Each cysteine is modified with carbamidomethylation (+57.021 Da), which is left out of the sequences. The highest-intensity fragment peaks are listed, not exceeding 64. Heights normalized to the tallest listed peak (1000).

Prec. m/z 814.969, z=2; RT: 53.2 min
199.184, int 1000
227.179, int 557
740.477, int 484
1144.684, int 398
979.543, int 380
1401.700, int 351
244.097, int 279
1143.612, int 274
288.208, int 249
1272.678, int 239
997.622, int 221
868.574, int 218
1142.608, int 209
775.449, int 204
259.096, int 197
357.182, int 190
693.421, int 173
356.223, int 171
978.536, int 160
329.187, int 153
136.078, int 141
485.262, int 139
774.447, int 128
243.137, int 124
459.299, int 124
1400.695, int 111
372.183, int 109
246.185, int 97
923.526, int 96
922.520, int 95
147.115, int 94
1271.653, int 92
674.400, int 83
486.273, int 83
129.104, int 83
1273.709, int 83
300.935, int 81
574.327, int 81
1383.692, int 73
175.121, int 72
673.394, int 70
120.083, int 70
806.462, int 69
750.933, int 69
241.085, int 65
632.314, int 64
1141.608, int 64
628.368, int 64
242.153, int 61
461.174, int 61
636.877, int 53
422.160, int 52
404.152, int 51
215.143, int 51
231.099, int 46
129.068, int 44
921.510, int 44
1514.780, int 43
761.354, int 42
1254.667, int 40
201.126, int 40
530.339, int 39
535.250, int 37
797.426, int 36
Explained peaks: 175.121 y1 | 288.208 y2 | 530.339 y4 | 740.477 y6 | 868.574 y7 | 997.622 y8 | 1144.684 y9 | 636.877 y10(2+) | 693.421 y11(2+) | 750.933 y12(2+) | 129.068 b2 | 244.097 b3 | 357.182 b4 | 632.314 b6 | 761.354 b7 | 628.368 y10-NH3(2+) | 329.187 a4 | 120.083 F immonium
Best hit: GADLQFEKPILELR
Probability: 99%
Competing matches: none
PTMs: none | Elemental formula: C74H121N19O22 | Explained intensity: 31% | Bond coverage: 10 of 13 | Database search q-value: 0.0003 | Species: Brochothrix thermosphacta | Order not fixed by the main ion series: G1-A2, P9-I10, L11-E12
Likely interfering peptide: IIEEYGFTVDNVVK (2+, m/z 813.44): 147.115 y1 | 227.179 b2 | 246.185 y2 | 356.223 b3 | 459.299 y4 | 574.327 y5 | 673.394 y6 | 774.447 y7 | 978.536 y9 | 1141.608 y10

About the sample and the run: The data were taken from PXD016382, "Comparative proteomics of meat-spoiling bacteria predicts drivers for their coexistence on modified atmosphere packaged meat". Sample conditions: material: bacterial cells; medium: meat simulation medium; time: exponential growth phase. Digestion was done with trypsin. How were the spectra acquired? On Q Exactive HF-X, using HCD.